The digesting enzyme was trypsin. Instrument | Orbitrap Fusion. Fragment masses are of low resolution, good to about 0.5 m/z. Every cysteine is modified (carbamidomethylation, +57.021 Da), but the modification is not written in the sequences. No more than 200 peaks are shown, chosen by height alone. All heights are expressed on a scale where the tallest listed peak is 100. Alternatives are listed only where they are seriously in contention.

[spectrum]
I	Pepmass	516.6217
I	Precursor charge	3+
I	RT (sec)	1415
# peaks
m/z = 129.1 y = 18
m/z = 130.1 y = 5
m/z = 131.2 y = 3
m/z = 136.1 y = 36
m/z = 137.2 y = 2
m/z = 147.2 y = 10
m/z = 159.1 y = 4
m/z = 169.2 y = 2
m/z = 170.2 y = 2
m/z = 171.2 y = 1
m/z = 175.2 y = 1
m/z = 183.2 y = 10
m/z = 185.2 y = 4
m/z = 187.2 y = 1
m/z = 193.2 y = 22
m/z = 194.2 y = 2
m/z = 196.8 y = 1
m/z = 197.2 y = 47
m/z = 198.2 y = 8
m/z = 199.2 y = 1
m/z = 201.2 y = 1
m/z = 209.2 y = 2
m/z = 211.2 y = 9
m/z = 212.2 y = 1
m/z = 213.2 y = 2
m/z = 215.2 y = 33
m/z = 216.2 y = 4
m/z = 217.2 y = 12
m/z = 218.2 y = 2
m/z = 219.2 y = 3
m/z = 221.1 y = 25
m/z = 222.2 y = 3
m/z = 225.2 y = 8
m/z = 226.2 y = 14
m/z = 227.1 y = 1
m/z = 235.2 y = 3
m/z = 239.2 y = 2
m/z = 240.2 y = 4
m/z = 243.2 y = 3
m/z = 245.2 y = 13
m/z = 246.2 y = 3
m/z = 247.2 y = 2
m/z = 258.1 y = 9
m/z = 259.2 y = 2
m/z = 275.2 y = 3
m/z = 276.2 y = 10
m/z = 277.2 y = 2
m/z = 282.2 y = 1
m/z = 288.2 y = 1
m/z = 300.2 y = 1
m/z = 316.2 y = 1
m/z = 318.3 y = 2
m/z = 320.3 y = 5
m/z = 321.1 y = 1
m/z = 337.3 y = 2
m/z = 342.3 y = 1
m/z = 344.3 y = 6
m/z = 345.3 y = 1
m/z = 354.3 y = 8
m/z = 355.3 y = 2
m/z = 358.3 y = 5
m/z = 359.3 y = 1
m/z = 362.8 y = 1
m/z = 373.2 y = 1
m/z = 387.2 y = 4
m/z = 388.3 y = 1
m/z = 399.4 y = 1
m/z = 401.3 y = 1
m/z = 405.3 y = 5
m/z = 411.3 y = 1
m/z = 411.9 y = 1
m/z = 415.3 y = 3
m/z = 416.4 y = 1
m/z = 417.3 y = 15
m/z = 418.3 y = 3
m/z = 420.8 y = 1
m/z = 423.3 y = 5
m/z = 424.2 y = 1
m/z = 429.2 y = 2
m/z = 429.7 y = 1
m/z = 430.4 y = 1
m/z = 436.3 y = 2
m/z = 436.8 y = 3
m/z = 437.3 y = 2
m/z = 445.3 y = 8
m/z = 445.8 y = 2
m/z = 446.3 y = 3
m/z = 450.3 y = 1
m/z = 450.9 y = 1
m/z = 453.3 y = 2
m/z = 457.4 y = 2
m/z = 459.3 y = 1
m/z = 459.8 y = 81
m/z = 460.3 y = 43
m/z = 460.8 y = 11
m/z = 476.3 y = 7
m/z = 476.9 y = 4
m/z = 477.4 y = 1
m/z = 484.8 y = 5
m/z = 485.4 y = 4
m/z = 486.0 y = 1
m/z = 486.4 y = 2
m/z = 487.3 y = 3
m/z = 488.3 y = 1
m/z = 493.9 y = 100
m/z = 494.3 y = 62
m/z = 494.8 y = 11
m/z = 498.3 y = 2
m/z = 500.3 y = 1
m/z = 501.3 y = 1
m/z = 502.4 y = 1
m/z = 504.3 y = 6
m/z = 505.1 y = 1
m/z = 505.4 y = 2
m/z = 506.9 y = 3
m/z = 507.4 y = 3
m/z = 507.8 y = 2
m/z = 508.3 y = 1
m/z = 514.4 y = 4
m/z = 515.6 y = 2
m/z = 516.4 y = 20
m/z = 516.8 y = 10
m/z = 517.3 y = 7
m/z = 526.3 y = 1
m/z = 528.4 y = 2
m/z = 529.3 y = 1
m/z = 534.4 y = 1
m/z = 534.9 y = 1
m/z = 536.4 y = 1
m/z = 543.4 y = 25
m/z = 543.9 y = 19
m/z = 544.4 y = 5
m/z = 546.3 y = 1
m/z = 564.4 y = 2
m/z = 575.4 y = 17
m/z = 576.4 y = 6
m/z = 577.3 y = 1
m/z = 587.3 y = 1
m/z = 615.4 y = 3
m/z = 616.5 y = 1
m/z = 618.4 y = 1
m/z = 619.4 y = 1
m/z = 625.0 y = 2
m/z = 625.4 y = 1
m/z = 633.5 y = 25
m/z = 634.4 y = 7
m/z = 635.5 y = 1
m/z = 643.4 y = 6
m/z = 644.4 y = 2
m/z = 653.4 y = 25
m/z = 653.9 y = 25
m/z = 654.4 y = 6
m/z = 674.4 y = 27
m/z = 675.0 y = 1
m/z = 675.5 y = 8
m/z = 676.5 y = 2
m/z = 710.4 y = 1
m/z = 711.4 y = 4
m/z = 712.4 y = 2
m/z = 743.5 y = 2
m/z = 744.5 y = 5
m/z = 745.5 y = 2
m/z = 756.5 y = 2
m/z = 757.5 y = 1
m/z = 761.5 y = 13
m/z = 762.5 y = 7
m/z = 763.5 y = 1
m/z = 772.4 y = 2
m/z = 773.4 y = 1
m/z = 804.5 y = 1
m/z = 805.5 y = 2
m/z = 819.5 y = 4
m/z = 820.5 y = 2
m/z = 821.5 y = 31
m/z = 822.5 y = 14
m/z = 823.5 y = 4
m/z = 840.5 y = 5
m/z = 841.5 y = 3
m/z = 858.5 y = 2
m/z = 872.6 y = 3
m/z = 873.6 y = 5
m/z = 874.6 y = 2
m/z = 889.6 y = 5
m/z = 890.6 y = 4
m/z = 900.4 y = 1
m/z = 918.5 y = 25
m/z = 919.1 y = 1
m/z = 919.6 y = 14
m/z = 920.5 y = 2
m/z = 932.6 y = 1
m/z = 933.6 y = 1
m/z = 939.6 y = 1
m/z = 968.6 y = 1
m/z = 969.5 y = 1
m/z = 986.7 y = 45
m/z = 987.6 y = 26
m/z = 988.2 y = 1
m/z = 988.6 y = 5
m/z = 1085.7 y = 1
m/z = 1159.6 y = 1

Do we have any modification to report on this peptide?
Negative.

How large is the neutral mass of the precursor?
1546.843 Da, from (m/z − 1.00728) × 3.

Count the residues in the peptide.
Peptide length = 13 residues.

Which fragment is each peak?
| m/z | ion |
|---|---|
| 147.2 | y1 |
| 276.2 | y2 |
| 423.3 | y3 |
| 633.5 | y5 |
| 761.5 | y6 |
| 889.6 | y7 |
| 986.7 | y8 |
| 493.9 | y8 2+ |
| 543.4 | y9 2+ |
| 417.3 | y10 3+ |
| 653.4 | y11 2+ |
| 243.2 | b2 |
| 506.9 | b9 2+ |
| 129.1 | y1-H2O |
| 258.1 | y2-H2O |
| 615.4 | y5-H2O |
| 225.2 | b2-H2O |
| 215.2 | a2 |
| 445.3 | y7 2+ or b4-H2O |
| 136.1 | imm(Y) |
| 424.2 | y3 13C |
| 616.5 | y5-H2O 13C |
| 634.4 | y5 13C |
| 762.5 | y6 13C |
| 890.6 | y7 13C |
| 987.6 | y8 13C |

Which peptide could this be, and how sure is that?
EIGYVPQKPIFEK
Assignment confidence: 0.99
Lower-ranked matches: n/a

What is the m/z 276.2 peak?
For m/z 276.2, the assignment is y2: the last 2 residues (EK), charge 1+.

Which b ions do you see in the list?
b2 and b9.

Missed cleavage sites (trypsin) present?
No.